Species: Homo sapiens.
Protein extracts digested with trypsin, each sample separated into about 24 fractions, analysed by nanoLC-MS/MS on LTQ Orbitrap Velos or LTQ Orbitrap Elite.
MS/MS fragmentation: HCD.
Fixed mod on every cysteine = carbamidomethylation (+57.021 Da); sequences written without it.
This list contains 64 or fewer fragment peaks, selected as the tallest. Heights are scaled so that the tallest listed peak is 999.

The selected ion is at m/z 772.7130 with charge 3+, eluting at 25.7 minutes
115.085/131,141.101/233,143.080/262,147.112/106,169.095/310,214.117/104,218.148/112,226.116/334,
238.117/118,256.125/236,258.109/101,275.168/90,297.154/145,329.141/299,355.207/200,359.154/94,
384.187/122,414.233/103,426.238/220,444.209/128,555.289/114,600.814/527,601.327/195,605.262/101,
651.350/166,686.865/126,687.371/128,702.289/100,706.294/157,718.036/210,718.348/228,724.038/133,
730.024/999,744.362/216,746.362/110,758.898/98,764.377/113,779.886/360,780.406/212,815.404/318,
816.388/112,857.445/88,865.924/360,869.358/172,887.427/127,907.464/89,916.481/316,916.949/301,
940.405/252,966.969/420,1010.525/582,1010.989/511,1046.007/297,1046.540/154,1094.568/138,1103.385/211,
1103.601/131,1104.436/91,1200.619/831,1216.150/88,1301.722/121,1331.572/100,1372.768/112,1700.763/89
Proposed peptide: GAPASTTTAADATPSGSLARAGEAGK
Estimated confidence: very likely, 90%
Alternative assignments: none close
Protein: Coronin-1B (CORO1B, Q9BR76); Neutral mass: 2315.117 Da
Peak assignments: {"y1": 147.112, "y3": 275.168, "y13": 1200.619, "y13++": 600.814, "y14++": 651.350, "y15++": 686.865, "y16++": 744.362, "y17++": 779.886, "y18++": 815.404, "y19++": 865.924, "y21++": 966.969, "y23++": 1046.007, "y24+++": 730.024, "b3": 226.116, "b4": 297.154, "b5": 384.187, "y5-NH3": 444.209, "int. PAS-H2O": 238.117, "int. PAS": 256.125, "int. AADA": 329.141, "int. TAAD": 359.154, "y15++ isotope": 687.371}